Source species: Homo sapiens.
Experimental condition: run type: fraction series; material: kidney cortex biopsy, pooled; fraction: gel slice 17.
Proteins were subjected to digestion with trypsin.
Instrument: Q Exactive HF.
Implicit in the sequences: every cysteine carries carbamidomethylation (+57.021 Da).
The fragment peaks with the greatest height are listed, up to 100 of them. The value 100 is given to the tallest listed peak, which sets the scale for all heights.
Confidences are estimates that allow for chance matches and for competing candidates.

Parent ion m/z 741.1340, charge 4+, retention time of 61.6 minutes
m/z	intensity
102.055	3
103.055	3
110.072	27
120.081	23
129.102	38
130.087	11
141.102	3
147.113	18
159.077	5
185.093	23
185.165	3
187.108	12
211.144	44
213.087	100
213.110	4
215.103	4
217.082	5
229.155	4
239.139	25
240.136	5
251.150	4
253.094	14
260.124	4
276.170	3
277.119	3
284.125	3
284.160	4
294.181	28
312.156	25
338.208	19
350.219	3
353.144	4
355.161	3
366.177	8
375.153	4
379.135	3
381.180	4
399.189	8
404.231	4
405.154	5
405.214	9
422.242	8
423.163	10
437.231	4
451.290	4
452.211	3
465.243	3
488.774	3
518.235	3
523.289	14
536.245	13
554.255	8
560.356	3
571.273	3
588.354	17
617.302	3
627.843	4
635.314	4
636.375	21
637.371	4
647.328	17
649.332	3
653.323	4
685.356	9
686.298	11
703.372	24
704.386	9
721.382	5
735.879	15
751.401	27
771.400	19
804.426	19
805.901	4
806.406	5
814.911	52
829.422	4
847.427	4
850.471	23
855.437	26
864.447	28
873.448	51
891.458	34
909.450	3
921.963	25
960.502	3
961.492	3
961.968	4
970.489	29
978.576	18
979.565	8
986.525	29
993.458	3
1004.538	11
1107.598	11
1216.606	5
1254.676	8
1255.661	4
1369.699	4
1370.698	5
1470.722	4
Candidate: [+42.0106]-TIVLHDTSLPDVSATDFEKVDLTQFK, probability 80%
Observed mass: 2960.507 Da
Peak identities: {"102.055": "E immonium", "110.072": "H immonium", "120.081": "F immonium", "129.102": "y1-18", "130.087": "y1-17", "147.113": "y1", "159.077": "internal SA", "185.093": "internal PD-28", "187.108": "internal VS", "211.144": "internal LP", "213.087": "internal PD", "215.103": "internal DV", "217.082": "internal DT", "229.155": "a2", "239.139": "b2-18", "251.150": "internal LH", "253.094": "internal HD", "260.124": "internal SAT", "276.170": "y2-18", "277.119": "internal FE", "294.181": "y2", "312.156": "internal PDV", "338.208": "b3-18", "350.219": "internal VLH", "366.177": "internal LHD", "375.153": "internal SATD", "399.189": "internal PDVS", "404.231": "y3-18", "405.214": "y3-17", "422.242": "y3", "451.290": "b4-18", "465.243": "internal VLHD", "523.289": "y4", "571.273": "internal PDVSAT", "588.354": "b5-18", "627.843": "y10^2+", "636.375": "y5", "647.328": "y17^3+", "685.356": "y11^2+", "703.372": "b6-18", "721.382": "b6", "735.879": "y12^2+", "751.401": "y6", "771.400": "y13^2+", "804.426": "b7-18", "805.901": "y14-18^2+", "806.406": "y14-17^2+", "814.911": "y14^2+", "847.427": "b23^3+", "850.471": "y7", "855.437": "y15-18^2+", "864.447": "y15^2+", "891.458": "b8-18", "921.963": "y16^2+", "961.492": "y17-18^2+", "961.968": "y17-17^2+", "970.489": "y17^2+", "978.576": "y8", "1004.538": "b9-18", "1107.598": "y9", "1216.606": "b11-18", "1254.676": "y10", "1369.699": "y11", "1370.698": "y11 isotope"}